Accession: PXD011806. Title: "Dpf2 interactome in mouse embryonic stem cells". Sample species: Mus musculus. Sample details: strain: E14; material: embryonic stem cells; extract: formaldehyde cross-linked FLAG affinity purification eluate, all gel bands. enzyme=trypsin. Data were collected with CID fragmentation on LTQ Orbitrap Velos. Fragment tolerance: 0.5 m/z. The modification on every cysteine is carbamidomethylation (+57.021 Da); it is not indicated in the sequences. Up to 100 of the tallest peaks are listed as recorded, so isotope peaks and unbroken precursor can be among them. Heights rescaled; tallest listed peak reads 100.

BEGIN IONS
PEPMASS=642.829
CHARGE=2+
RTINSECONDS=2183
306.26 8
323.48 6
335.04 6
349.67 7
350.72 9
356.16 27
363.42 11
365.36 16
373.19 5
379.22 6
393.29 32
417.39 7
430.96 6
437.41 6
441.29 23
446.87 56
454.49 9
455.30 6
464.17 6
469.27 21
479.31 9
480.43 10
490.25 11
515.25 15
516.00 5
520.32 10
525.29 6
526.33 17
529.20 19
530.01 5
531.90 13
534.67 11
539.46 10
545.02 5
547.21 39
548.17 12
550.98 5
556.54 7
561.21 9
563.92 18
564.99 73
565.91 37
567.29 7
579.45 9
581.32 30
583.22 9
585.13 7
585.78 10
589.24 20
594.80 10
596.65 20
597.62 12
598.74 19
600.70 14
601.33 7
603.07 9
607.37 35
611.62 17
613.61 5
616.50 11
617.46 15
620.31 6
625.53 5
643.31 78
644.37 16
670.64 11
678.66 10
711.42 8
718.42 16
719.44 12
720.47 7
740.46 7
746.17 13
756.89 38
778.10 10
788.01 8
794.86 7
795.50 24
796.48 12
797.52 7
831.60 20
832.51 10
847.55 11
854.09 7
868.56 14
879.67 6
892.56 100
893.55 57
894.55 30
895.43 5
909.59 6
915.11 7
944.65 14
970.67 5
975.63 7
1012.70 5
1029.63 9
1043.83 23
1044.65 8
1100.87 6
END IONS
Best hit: LAAHPPFASW[Dioxidation]R
Match confidence: 0.65
Close rivals: other, probability 0.35
Marked peaks: a4+ at 365.36 | y2+ or b4+ at 393.29 | y7++ or b9++ at 446.87 | y3+ at 480.43 | y9++ at 550.98 | y6+ at 795.50 | y6+ isotope at 796.48 | y7+ at 892.56 | y7+ isotope at 893.55 | y8+ at 1029.63